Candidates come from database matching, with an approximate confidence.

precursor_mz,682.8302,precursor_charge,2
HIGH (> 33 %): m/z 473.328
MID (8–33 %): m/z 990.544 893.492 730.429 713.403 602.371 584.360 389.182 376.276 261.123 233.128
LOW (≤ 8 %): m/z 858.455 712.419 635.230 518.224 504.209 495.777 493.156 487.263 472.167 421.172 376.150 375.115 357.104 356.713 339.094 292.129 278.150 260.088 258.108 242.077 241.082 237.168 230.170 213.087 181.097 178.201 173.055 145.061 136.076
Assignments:
376.276: y1
473.328: y2
602.371: y3
730.429: y4
893.492: y5
990.544: y6
495.777: y6^2
173.055: b2
260.088: b3
375.115: b4
472.167: b5
635.230: b6
584.360: y3-H2O
712.419: y4-H2O
713.403: y4-NH3
487.263: y6-NH3^2
242.077: b3-H2O
357.104: b4-H2O
145.061: a2
213.087: DP internal
233.128: PY-CO internal
258.108: QE internal
261.123: PY internal
292.129: YQ internal
376.150: DPY internal
389.182: PYQ internal
421.172: YQE internal
504.209: DPYQ internal
518.224: PYQE internal
136.076: imm. Y
230.170: cleaved tag
Best match: DGSDPYQEPK(tmt) - 99%
Modified residues: a TMT 6/10/11-plex tag on K10
Molecular formula: C56[13C]4H90N13[15N]O22
Mass error: -0.0 ppm
Bond coverage: 8 of 9
Measured neutral mass: 1363.646 Da

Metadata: In terms of species, the sample is from Mus musculus. The sample: run type: fraction series; material: liver; genotype: Hlcs floxed; time: 24 h fasted; tmt mix: eGFP-injected control and iCre-injected Hlcs liver knockout; fraction: 24. Proteins were cut into peptides with trypsin. Fragmentation: HCD; instrument: Orbitrap Fusion Lumos.